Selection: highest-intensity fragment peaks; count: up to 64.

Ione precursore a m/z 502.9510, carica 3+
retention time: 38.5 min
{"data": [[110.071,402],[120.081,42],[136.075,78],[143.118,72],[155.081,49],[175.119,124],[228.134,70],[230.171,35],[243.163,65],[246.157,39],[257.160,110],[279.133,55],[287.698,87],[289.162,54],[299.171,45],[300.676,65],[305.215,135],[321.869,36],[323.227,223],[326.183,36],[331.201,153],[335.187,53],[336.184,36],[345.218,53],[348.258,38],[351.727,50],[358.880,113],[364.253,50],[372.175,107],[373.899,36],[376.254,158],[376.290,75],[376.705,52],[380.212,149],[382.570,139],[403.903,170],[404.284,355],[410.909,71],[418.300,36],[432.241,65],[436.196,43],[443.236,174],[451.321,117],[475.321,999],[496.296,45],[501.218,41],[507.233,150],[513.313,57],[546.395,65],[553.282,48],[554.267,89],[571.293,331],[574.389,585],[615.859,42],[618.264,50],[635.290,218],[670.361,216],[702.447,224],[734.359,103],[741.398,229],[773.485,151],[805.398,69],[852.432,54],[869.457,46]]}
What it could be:
1. (+304.21)-VAVQAVQAM(+15.99)NR, 0.99
Modified residues: a TMTpro tag on the N-terminus and oxidation on M9; Formula: C57[13C]7H112N18[15N]2O19S; Monoisotopic mass: 1505.8309 Da; Share of listed intensity explained: 57%; Cleavages seen: 10 of 10; From protein: Guanylate kinase (GUK1, Q16774); Precursor neutral mass: 1505.831 Da
Fragment assignments: 175.12 is y1 | 289.16 is y2 | 436.20 is y3 | 507.23 is y4 | 635.29 is y5 | 734.36 is y6 | 805.40 is y7 | 404.28 is b1 | 475.32 is b2 | 574.39 is b3 | 702.45 is b4 | 773.49 is b5 | 443.24 is y4-64 | 571.29 is y5-64 | 618.26 is y5-17 | 670.36 is y6-64 | 741.40 is y7-64 | 869.46 is y8-64 | 376.29 is a1 | 546.40 is a3 | 228.13 is internal VQ | 299.17 is internal AVQ | 305.22 is cleaved tag

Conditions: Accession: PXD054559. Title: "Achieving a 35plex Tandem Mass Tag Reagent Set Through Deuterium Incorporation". The sample material stems from Homo sapiens. The digesting enzyme was trypsin. Fragmentation technique: HCD.